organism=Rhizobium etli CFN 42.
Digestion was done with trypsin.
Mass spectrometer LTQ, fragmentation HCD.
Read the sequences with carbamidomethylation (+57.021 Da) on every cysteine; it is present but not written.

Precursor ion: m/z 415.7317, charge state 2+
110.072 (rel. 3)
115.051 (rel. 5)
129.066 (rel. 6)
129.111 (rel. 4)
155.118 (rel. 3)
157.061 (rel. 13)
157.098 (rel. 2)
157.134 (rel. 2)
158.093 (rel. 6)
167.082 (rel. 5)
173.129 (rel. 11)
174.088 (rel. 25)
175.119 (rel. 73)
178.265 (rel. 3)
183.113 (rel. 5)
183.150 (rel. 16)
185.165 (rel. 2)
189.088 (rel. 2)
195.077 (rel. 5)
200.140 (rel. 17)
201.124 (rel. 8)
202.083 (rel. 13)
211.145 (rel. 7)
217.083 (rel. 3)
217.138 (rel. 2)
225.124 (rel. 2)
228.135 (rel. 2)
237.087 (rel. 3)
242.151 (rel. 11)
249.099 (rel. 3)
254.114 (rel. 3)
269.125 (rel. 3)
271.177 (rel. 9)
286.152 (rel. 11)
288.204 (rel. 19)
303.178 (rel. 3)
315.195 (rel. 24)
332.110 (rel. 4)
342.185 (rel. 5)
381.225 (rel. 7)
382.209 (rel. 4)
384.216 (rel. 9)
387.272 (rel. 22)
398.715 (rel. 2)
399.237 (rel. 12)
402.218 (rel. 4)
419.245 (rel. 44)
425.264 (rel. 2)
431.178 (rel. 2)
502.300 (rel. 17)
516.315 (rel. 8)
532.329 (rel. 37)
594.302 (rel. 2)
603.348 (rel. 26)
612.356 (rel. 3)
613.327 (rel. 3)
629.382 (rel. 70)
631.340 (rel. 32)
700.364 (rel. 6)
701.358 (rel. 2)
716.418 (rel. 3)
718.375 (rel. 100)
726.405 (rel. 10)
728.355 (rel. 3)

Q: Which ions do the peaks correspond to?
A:
y1 +R 175.119
y2 +I 288.204
y3 +M 419.245
y4 +I 532.329
y5 +P 629.382
y5^2+ 315.195
y6 +S 716.418
b2 +NS 202.083
y1-17 158.093
y2-17 271.177
y3-17 402.218
y5-17 612.356
a2 174.088
internal PI-28 183.150
internal PI 211.145
internal PIM 342.185

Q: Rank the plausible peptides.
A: NSPIMIR
Confidence in the match: 0.99
Other possibilities: -

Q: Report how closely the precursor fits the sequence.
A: Error in ppm: +1.0 (calculated m/z 415.7313).

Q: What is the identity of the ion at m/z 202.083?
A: The peak at m/z 202.083 is the ion b2, which here means the first 2 residues (NS), charge 1+.

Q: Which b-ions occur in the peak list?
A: b2.